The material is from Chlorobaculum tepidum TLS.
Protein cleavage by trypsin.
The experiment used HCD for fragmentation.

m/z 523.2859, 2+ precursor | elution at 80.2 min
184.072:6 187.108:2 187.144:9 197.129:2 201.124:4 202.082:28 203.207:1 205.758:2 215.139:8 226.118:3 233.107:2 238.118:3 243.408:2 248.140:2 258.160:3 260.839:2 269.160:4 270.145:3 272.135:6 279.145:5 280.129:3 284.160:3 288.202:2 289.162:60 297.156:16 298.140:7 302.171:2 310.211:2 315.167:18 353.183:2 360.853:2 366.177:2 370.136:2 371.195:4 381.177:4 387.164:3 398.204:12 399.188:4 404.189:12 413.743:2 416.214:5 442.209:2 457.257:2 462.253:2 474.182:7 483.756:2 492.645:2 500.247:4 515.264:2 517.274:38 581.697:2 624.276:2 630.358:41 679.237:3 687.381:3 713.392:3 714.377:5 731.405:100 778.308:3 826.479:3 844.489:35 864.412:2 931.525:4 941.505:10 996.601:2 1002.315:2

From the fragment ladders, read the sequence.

The 2+ precursor ion, m/z 523.2859, has neutral mass 1044.557 Da.

The y ladder begins at 19.018 (water plus a proton) and is read from the C-terminus:
y2 289.162: +270.144 = a mass that would fit N + R
y3 404.189: +115.027 = D
y4 517.274: +113.085 = L/I
y5 630.358: +113.084 = L/I
y6 731.405: +101.047 = T
y7 844.489: +113.084 = L/I
y8 931.525: +87.036 = S
Step from the last y ion to MH+: 114.04 = N

The b series is read from the N-terminus and starts from a proton (1.007):
b2 202.082: +201.075 = a mass that would fit N + S
b3 315.167: +113.085 = L/I
b4 416.214: +101.047 = T

From these steps alone: NSLTLLD<gap 270.144>. Any L could be I.

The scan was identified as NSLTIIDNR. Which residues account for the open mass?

270.144 = NR (calculated 270.144)
Total: 1044.556 Da calculated, 1044.557 Da from the precursor.

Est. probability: 99%
Marked peaks:
731.405	y6
289.162	y2
630.358	y5
517.274	y4
844.489	y7
202.082	b2
315.167	b3
297.156	b3-H2O
398.204	b4-H2O
404.189	y3
187.144	internal LT-CO
215.139	internal LT
298.140	b3-NH3
184.072	b2-H2O
272.135	y2-NH3
714.377	y6-NH3
416.214	b4
931.525	y8
399.188	b4-NH3
500.247	y4-NH3
201.124	internal SL
826.479	y7-H2O
713.392	y6-H2O
284.160	internal SLT-H2O
387.164	y3-NH3
302.171	internal SLT
457.257	y8-H2O++
413.743	y7-H2O++
197.129	internal LT-H2O